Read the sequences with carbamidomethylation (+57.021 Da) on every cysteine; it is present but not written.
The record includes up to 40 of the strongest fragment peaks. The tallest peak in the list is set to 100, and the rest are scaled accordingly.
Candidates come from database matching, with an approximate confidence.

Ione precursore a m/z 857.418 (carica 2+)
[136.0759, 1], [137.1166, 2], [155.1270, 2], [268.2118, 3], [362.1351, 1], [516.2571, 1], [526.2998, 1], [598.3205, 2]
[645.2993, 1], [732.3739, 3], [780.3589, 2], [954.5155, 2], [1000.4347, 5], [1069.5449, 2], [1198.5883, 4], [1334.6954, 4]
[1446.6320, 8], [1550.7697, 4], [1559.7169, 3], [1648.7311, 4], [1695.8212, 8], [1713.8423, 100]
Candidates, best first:
1. YSEK[Label:13C(6)15N(2)]EDK[Label:13C(6)15N(2)]YEEEIK[Label:13C(6)15N(2)] - 99%
Modifications: a heavy SILAC label on K4, a heavy SILAC label on K7 and a heavy SILAC label on K13
Monoisotopic mass: 1712.8207 Da
Matched intensity: 89%
Fragment annotation:
[136.0759, 1] [imm Y], [137.1166, 2] [y1-H2O], [155.1270, 2] [y1], [268.2118, 3] [y2], [362.1351, 1] [b3-H2O], [516.2571, 1] [b4], [526.2998, 1] [y4], [598.3205, 2] [unassigned]
[645.2993, 1] [b5], [732.3739, 3] [y11++], [780.3589, 2] [b12++], [954.5155, 2] [y7], [1000.4347, 5] [unassigned], [1069.5449, 2] [y8], [1198.5883, 4] [y9], [1334.6954, 4] [y10]
[1446.6320, 8] [b11], [1550.7697, 4] [y12], [1559.7169, 3] [b12], [1648.7311, 4] [unassigned], [1695.8212, 8] [unassigned], [1713.8423, 100] [parent]

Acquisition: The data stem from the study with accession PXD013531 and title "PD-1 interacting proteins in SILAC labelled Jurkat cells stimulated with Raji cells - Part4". Sample organism: Homo sapiens. Sample conditions: strain: Jurkat T cells with heavy-labelled Raji B cells; material: PD-1-OST affinity-purified complexes from cell lysate; extract: Strep-Tactin affinity purification. Protein cleavage by trypsin. The instrument was Orbitrap Fusion Lumos. Multiply charged fragments may be listed at their singly charged m/z, since the data were charge-deconvoluted.